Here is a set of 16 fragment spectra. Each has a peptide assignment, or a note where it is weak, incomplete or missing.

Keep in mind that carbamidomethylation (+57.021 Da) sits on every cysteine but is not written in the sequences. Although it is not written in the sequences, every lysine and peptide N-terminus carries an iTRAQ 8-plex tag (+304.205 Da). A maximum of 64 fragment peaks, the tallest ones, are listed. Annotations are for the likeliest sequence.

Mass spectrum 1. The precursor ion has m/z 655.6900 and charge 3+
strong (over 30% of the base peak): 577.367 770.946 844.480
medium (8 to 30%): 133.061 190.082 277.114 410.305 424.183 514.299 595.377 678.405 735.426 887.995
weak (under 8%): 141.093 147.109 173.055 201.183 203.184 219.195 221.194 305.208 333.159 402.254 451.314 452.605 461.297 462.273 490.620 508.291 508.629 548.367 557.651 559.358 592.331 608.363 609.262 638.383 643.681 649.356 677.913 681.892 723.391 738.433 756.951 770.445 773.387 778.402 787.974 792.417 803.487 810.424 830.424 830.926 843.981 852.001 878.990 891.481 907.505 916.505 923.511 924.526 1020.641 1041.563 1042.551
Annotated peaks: 133.06 y1 +N; 190.08 y2 +G; 277.11 y3 +S; 424.18 y4 +F; 609.26 y6 +NA; 1041.56 y7 +K; 461.30 b2 +GV; 608.36 b3 +F; 723.39 b4 +D; 810.42 b5 +S; 923.51 b6 +I; 678.41 b7++ +K; 735.43 b8++ +N; 770.95 b9++ +A; 844.48 b10++ +F; 888.00 b11++ +S; 916.51 b12++ +G; 173.06 y2-NH3; 792.42 b5-H2O; 878.99 b11-H2O++; 907.51 b12-H2O++; 649.36 parent-H2O+++; 305.21 whole tag
Peptide matches:
- GVFDSIKNAFSGN at M+1: 99%
Chemical formula: C74[13C]14H138N22[15N]2O26

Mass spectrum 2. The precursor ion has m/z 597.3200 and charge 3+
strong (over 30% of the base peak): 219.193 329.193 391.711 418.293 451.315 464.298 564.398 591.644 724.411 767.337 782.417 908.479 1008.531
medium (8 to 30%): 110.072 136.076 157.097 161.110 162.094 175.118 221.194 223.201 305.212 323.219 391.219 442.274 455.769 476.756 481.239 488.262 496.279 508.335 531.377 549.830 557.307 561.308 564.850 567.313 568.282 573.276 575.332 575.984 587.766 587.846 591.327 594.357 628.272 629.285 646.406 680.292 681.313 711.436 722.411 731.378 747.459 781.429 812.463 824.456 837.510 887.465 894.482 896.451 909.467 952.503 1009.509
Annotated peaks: 175.12 y1 +R; 329.19 y3 +PG; 442.27 y4 +I; 557.31 y5 +N(deam); 782.42 y7 +PQ; 391.71 y7++; 896.45 y8 +N; 418.29 b1 +I; 531.38 b2 +I; 646.41 b3 +D; 747.46 b4 +T; 894.48 b5 +M(ox); 1008.53 b6 +N; 575.98 parent-CH4SO+++; 591.33 parent-H2O+++; 591.64 parent-NH3+++; 305.21 whole tag
Peptide matches:
- IIDTM(ox)NPQN(deam)IPGR: 90%
- IIDTM(ox)NPQ(deam)NIPGR: 5%
Chemical formula: C69[13C]7H128N21[15N]O25S
Mass error: +1.9 ppm

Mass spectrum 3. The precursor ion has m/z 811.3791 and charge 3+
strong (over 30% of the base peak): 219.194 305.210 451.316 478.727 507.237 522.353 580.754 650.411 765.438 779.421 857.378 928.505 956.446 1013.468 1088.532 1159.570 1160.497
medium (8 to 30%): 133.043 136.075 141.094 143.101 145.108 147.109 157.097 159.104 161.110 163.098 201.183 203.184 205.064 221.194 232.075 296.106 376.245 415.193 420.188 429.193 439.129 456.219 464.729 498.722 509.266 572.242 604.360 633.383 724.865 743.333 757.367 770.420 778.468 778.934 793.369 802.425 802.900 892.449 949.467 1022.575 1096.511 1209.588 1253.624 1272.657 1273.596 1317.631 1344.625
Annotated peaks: 451.32 y1 +K; 522.35 y2 +A; 650.41 y3 +Q; 765.44 y4 +D; 928.51 y5 +Y; 1088.53 y6 +C; 1159.57 y7 +A; 1272.66 y8 +L; 743.33 b4; 857.38 b5 +N; 956.45 b6 +V; 1013.47 b7 +G; 1160.50 b8 +M(ox); 1273.60 b9 +L; 1344.63 b10 +A; 633.38 y3-NH3; 1096.51 b8-CH4SO; 1209.59 b9-CH4SO; 439.13 internal CYD; 133.04 imm C(cam); 136.08 imm Y; 305.21 whole tag
Peptide matches:
- GM(diox)SMNVGM(ox)LACYDQAK: 55%
- GMSM(diox)NVGM(ox)LACYDQAK: 35%

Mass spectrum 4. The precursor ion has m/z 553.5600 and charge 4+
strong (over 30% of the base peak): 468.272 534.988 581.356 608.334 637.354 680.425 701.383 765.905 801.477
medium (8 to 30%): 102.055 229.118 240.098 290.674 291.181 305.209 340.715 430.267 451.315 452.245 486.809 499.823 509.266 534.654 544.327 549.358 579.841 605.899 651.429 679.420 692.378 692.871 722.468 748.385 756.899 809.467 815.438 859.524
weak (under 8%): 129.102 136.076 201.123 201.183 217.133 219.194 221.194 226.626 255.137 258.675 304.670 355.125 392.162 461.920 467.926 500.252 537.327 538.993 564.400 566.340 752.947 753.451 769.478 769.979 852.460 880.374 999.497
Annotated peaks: 451.32 y1 +K; 651.43 y3 +VT; 722.47 y4 +A; 859.52 y5 +H; 430.27 y5++; 486.81 y6++ +I; 544.33 y7++ +D; 579.84 y8++ +A; 637.35 y9++ +D; 701.38 y10++ +Q; 467.93 y10+++; 765.91 y11++ +E; 815.44 y12++ +V; 468.27 b1 +Y; 581.36 b2 +L; 680.43 b3 +V; 809.47 b4 +E; 692.38 y10-H2O++; 692.87 y10-NH3++; 756.90 y11-H2O++; 201.12 internal VT; 229.12 internal VE; 102.06 imm E; 136.08 imm Y; 305.21 whole tag
Peptide matches:
- YLVEQDADIHAVTK at M+1: 99%
Chemical formula: C85[13C]14H160N24[15N]2O30

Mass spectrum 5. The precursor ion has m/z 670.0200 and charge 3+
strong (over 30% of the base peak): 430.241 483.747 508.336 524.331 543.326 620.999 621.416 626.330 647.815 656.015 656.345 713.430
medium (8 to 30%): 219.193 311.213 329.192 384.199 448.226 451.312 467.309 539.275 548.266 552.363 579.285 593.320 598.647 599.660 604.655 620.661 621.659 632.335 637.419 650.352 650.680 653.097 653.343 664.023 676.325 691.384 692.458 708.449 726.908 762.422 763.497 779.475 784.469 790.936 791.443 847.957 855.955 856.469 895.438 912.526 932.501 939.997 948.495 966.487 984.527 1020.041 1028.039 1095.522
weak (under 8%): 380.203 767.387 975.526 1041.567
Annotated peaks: 329.19 y3 +PGR; 430.24 y4 +T; 543.33 y5 +I; 713.43 y7 +GL; 784.47 y8 +A; 912.53 y9 +Q; 1041.57 y10 +E; 539.28 b2 +SM(ox); 767.39 b4 +ID; 895.44 b5 +Q; 966.49 b6 +A; 1095.52 b7 +E; 664.02 parent-NH3+++
Peptide matches:
- SM(ox)IDQAEQAGLITPGR at M+1: 99%
Chemical formula: C77[13C]7H143N24[15N]O29S

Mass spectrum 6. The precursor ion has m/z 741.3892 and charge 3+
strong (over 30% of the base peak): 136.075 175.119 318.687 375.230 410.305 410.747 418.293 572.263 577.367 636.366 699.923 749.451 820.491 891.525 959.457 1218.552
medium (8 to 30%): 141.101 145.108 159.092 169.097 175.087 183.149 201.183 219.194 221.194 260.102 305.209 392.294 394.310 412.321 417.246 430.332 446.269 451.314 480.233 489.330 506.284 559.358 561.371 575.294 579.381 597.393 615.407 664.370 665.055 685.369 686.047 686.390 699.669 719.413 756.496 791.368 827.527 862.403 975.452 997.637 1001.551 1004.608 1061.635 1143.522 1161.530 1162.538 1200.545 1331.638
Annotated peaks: 175.12 y1 +R; 575.29 y4 +VWD; 791.37 y6 +SE; 862.40 y7 +A; 959.46 y8 +P; 480.23 y8++; 1161.53 y9 +W(ox); 1218.55 y10 +G; 1331.64 y11 +L; 418.29 b1 +L; 489.33 b2 +A; 636.37 b3 +M(ox); 749.45 b4 +L; 820.49 b5 +A; 891.53 b6 +A; 1004.61 b7 +L; 1061.64 b8 +G; 1143.52 y9-H2O; 572.26 y9-H2O++; 1200.55 y10-H2O; 756.50 b5-CH4SO; 827.53 b6-CH4SO; 997.64 b8-CH4SO; 141.10 internal PA-CO; 169.10 internal PA; 260.10 internal GW(ox); 159.09 imm W; 1162.54 y9 iso1
Peptide matches:
- LAM(ox)LAALGW(ox)PASEVWDR: 75%

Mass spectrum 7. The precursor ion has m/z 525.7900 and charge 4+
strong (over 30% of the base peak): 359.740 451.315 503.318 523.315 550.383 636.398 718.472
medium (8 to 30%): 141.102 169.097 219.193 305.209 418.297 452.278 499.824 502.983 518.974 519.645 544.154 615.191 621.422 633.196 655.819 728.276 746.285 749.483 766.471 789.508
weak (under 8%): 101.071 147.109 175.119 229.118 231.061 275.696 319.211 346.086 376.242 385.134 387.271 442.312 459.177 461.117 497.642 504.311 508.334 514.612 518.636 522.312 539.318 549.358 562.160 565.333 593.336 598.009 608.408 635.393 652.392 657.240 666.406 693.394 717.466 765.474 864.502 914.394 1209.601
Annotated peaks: 451.32 y1 +K; 550.38 y2 +V; 275.70 y2++; 621.42 y3 +A; 718.47 y4 +P; 359.74 y4++; 789.51 y5 +A; 452.28 b1 +F; 523.32 b2 +A; 636.40 b3 +I; 749.48 b4 +L; 864.50 b5 +D; 608.41 a3; 141.10 internal AP-CO; 169.10 internal AP; 229.12 internal LD; 231.06 internal DD; 346.09 internal DDD; 305.21 whole tag
Peptide matches:
- FAILDDDDTAPAVK at M+1: 99%
Chemical formula: C80[13C]14H151N21[15N]2O30

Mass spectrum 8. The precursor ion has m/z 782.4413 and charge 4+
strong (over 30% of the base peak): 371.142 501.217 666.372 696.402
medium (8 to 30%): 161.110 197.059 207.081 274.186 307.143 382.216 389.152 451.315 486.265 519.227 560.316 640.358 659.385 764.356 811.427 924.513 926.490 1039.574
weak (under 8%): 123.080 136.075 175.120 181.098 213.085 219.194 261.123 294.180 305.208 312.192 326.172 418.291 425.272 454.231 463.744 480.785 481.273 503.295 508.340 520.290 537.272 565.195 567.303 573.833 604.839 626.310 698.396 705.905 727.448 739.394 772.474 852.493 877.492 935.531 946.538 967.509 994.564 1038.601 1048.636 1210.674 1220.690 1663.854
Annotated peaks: 175.12 y1 +R; 274.19 y2 +V; 486.27 y4 +PD; 696.40 y6 +PI; 811.43 y7 +D; 924.51 y8 +L; 567.30 b2 +DF; 666.37 b3 +V; 926.49 b5 +PY; 1039.57 b6 +L; 294.18 internal LPT-H2O; 312.19 internal LPT; 326.17 internal LPD; 425.27 internal LPTL; 454.23 internal PDLQ; 626.31 internal PDLQTA; 136.08 imm Y
Peptide matches:
- DFVPYLPTLLPDLQTALLDPIPDVR at M+1: 85%
Chemical formula: C140[13C]7H233N32[15N]O41

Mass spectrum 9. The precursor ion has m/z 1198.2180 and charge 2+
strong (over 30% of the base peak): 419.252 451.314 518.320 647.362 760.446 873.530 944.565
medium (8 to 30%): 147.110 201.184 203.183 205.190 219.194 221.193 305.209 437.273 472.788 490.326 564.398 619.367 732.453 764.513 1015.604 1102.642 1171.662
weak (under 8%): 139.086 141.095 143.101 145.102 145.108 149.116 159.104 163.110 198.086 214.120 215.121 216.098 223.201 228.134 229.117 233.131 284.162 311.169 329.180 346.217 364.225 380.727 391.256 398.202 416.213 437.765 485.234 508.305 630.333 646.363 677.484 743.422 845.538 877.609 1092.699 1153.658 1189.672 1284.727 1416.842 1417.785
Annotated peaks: 451.31 y1 +K; 564.40 y2 +L; 677.48 y3 +I; 764.51 y4 +S; 419.25 b1 +N; 518.32 b2 +V; 647.36 b3 +E; 760.45 b4 +L; 873.53 b5 +L; 944.57 b6 +A; 1015.60 b7 +A; 1102.64 b8 +S; 1189.67 b9 +S; 630.33 b3-NH3; 743.42 b4-NH3; 1171.66 b9-H2O; 1284.73 b10-H2O; 391.26 a1; 490.33 a2; 619.37 a3; 732.45 a4; 845.54 a5; 198.09 internal NT-H2O; 216.10 internal NT; 228.13 internal LN; 229.12 internal VE; 311.17 internal LNT-H2O; 329.18 internal LNT; 416.21 internal SLNT; 305.21 whole tag
Peptide matches:
- NVELLAASSLNTLSILK at M+1: 85%
- NVELLAASSLN(deam)TLSILK: 15%
Chemical formula: C93[13C]14H188N26[15N]2O32

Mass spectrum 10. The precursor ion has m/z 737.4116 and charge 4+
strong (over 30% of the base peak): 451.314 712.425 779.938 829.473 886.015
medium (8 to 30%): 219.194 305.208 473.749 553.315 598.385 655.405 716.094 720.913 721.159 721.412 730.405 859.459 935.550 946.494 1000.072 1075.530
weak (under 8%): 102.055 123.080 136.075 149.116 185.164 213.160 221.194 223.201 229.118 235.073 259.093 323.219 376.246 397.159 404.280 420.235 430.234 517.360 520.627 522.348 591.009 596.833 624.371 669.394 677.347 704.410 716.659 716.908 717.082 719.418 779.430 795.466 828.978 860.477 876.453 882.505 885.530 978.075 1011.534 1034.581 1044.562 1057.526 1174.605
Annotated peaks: 451.31 y1 +K; 598.39 y2 +F; 655.41 y3 +G; 712.43 y4 +G; 859.46 y5 +M(ox); 430.23 y5++; 946.49 y6 +S; 473.75 y6++; 1075.53 y7 +E; 1174.61 y8 +V; 420.24 b1 +D; 876.45 b5; 730.41 b10++; 779.94 b11++ +V; 829.47 b12++ +V; 886.02 b13++ +L; 935.55 b14++ +V; 1000.07 b15++ +E; 795.47 y5-CH4SO; 1011.53 y7-CH4SO; 1057.53 y7-H2O; 1034.58 b16-H2O++; 720.91 parent-CH4SO++++; 185.16 internal LV-CO; 213.16 internal LV; 229.12 internal ID; 235.07 internal SM(ox); 102.06 imm E; 721.16 parent-CH4SO++++ iso1; 721.41 parent-CH4SO++++ iso2
Peptide matches:
- DLIDDLRNSLVVLVESM(ox)GGFK at M+2: 99%
Chemical formula: C116[13C]14H218N32[15N]2O40S

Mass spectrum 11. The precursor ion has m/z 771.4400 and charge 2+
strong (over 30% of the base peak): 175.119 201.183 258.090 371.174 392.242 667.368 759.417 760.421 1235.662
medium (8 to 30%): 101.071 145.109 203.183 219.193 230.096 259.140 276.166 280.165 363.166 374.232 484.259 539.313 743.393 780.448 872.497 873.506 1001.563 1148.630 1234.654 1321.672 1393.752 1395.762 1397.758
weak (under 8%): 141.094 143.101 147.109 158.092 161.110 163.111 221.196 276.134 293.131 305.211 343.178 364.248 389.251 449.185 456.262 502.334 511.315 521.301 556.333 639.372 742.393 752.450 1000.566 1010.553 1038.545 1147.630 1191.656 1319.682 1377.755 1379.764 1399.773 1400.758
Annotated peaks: 175.12 y1 +R; 276.17 y2 +T; 389.25 y3 +I; 502.33 y4 +L; 759.42 y6 +PC; 872.50 y7 +L; 1000.57 y8 +Q; 1147.63 y9 +F; 392.24 b1 +S; 539.31 b2 +F; 667.37 b3 +Q; 780.45 b4 +L; 158.09 y1-NH3; 259.14 y2-NH3; 742.39 y6-NH3; 521.30 b2-H2O; 364.25 a1; 511.32 a2; 639.37 a3; 371.17 internal LPC; 484.26 internal LPCL; 101.07 imm Q; 305.21 whole tag; 743.39 y6-NH3 iso1; 760.42 y6 iso1; 873.51 y7 iso1; 1001.56 y8 iso1; 1148.63 y9 iso1
Peptide matches:
- SFQLPCLITR at M+3: 99%
Chemical formula: C62[13C]7H115N18[15N]O18S

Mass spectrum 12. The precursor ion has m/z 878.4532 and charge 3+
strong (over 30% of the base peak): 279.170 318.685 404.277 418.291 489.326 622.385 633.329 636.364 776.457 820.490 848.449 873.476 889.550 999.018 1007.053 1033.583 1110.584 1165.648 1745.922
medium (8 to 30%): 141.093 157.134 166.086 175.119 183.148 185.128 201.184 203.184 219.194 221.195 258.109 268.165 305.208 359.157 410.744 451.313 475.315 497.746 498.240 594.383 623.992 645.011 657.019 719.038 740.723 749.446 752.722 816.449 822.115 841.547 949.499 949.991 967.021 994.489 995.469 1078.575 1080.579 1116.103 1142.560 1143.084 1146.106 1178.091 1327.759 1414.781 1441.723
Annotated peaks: 166.09 y1 +F; 279.17 y2 +L; 418.29 b1 +L; 489.33 b2 +A; 636.36 b3 +M(ox); 749.45 b4 +L; 820.49 b5 +A; 949.50 b14++; 999.02 b15++ +V; 1142.56 b18++ +TGE; 1178.09 b19++ +A; 305.21 whole tag
Peptide matches:
- LAM(ox)LAIGGM(diox)IHHNWVTGEALF: 55%
- LAM(ox)LAIGGMIHHNW(diox)VTGEALF: 30%

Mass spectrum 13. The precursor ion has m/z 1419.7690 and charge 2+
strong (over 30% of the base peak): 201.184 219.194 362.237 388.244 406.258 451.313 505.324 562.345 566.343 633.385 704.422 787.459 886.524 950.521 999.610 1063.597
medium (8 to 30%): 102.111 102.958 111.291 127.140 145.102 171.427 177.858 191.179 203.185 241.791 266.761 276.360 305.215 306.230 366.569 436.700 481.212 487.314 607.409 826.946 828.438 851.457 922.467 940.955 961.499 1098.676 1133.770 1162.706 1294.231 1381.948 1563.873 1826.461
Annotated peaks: 451.31 y1 +K; 566.34 y2 +D; 828.44 y4 +FN(deam); 406.26 b1 +T; 505.32 b2 +V; 562.35 b3 +G; 633.39 b4 +A; 704.42 b5 +A; 851.46 b6 +M(ox); 950.52 b7 +V; 1063.60 b8 +L; 487.31 b2-H2O; 787.46 b6-CH4SO; 886.52 b7-CH4SO; 999.61 b8-CH4SO; 1098.68 b9-CH4SO
Peptide matches:
- TVGAAM(ox)VLVLYSEITAAFN(deam)DK: 90%
Chemical formula: C114[13C]14H208N28[15N]2O39S
Mass error: -3.9 ppm

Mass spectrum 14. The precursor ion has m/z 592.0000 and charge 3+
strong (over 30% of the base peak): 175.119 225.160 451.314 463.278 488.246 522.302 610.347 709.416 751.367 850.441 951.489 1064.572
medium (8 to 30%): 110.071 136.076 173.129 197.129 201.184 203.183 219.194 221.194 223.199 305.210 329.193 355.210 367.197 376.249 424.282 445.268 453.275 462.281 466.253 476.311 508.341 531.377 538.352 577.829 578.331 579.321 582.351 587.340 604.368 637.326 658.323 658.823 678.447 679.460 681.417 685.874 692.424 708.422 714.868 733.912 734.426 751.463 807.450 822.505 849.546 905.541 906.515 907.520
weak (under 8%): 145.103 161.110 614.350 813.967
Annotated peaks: 175.12 y1 +R; 522.30 y4 +YLA; 637.33 y5 +D; 751.37 y6 +N; 850.44 y7 +V; 951.49 y8 +T; 1064.57 y9 +I; 376.25 b1 +A; 463.28 b2 +S; 610.35 b3 +F; 709.42 b4 +V; 822.51 b5 +I; 445.27 b2-H2O; 905.54 b6-H2O; 582.35 a3; 681.42 a4; 136.08 imm Y; 305.21 whole tag
Peptide matches:
- ASFVITVNDYLAR at M+1: 99%
Chemical formula: C74[13C]7H129N20[15N]O23

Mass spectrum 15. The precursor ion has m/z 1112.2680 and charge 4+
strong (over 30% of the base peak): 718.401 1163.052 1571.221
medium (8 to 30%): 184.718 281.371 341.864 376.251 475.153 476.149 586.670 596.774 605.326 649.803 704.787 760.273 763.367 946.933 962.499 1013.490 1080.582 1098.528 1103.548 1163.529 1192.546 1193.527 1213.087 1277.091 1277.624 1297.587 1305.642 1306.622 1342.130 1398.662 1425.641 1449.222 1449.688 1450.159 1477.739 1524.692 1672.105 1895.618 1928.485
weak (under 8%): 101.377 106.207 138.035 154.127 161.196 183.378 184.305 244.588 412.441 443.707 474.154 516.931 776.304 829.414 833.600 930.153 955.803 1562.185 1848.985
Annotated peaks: 1297.59 y11; 1425.64 y13 +GA; 1524.69 y14 +V; 1013.49 y18++; 1098.53 y20++ +GL; 1163.05 y21++ +E; 1277.09 y23++ +EV; 1398.66 y25++ +NE; 376.25 b1 +A; 605.33 b4 +GGD; 718.40 b5 +L; 962.50 b7 +PM(ox); 1192.55 b9 +DD; 1305.64 b10 +I; 1562.19 y29-NH3++; 475.15 internal PM(ox)DD
Peptide matches:
- AGGDLPM(ox)DDIGDATNEEVEGLDCLIVGAPTWHTGADEQR at M+1: 80%
- AGGDLP(ox)MDDIGDATNEEVEGLDCLIVGAPTWHTGADEQR at M+1: 5%

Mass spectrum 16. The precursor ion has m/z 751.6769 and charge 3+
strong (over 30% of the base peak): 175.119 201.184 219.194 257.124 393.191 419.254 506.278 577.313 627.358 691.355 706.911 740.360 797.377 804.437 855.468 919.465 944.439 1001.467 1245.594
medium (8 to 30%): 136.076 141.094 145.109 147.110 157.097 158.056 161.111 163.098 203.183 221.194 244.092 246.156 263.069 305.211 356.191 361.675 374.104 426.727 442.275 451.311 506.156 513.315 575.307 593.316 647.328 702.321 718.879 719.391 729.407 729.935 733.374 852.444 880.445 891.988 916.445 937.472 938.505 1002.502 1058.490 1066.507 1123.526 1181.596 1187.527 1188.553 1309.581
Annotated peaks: 175.12 y1 +R; 246.16 y2 +A; 1066.51 y9; 1309.58 y12 +GGE; 419.25 b1 +N; 506.28 b2 +S; 593.32 b3 +S; 740.36 b4 +M(ox); 797.38 b5 +G; 944.44 b6 +F; 1001.47 b7 +G; 1058.49 b8 +G; 1187.53 b9 +E; 575.31 b3-H2O; 733.37 b5-CH4SO; 880.45 b6-CH4SO; 937.47 b7-CH4SO; 1123.53 b9-CH4SO; 916.45 a6; 244.09 internal GGE; 305.21 whole tag
Peptide matches:
- NSSM(ox)GFGGEM(diox)DLNALMAR: 80%
- NSSM(ox)GFGGEMDLNALM(diox)AR: 5%

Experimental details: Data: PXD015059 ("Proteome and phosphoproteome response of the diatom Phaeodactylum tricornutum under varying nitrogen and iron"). Organism of origin: Phaeodactylum tricornutum. Proteolysis: trypsin. Spectra were acquired on LTQ Orbitrap Velos.